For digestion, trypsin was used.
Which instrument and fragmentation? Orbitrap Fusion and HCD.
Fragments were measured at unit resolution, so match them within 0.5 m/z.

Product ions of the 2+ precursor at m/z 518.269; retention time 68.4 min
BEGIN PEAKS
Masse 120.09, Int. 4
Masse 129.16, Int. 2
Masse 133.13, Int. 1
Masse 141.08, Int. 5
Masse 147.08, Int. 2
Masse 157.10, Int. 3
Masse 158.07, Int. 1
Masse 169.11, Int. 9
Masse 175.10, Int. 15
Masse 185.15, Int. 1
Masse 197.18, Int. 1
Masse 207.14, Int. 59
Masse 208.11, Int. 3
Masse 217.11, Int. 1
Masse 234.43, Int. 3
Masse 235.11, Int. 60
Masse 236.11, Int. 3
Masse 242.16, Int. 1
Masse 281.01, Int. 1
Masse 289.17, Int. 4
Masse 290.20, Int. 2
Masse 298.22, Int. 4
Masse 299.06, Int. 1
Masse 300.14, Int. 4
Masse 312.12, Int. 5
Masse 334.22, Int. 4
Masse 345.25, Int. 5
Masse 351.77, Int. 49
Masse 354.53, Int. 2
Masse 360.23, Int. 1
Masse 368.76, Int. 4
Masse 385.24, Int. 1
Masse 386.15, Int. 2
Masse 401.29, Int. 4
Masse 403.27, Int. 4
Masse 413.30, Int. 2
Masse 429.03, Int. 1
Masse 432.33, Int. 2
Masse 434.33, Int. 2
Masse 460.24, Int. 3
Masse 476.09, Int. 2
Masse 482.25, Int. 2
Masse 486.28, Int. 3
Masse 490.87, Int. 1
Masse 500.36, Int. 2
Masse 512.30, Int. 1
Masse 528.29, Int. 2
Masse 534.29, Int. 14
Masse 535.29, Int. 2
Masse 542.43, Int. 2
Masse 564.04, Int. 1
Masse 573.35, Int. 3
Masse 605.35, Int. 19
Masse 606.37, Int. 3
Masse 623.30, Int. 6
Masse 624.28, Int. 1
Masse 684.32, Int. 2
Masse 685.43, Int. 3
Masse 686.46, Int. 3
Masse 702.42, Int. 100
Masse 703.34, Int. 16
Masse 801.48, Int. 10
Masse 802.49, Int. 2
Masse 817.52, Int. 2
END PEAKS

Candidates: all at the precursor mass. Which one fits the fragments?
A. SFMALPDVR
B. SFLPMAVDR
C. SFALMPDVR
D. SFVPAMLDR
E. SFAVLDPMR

D; SFVPAMLDR. Counting the matched b and y ions gives 6 for A, 6 for B, 5 for C, 11 for D and 5 for E.

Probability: 99%
Fragment assignments:
  120.09 Imm-F
  157.10 y1-H2O+
  175.10 y1+
  207.14 a2+
  235.11 b2+
  334.22 b3+
  351.77 y6++
  401.29 y7++
  403.27 y3+
  534.29 y4+
  535.29 y4+ isotope
  605.35 y5+
  606.37 y5+ isotope
  684.32 y6-H2O+
  685.43 y6-NH3+
  702.42 y6+
  703.34 y6+ isotope
  801.48 y7+
  802.49 y7+ isotope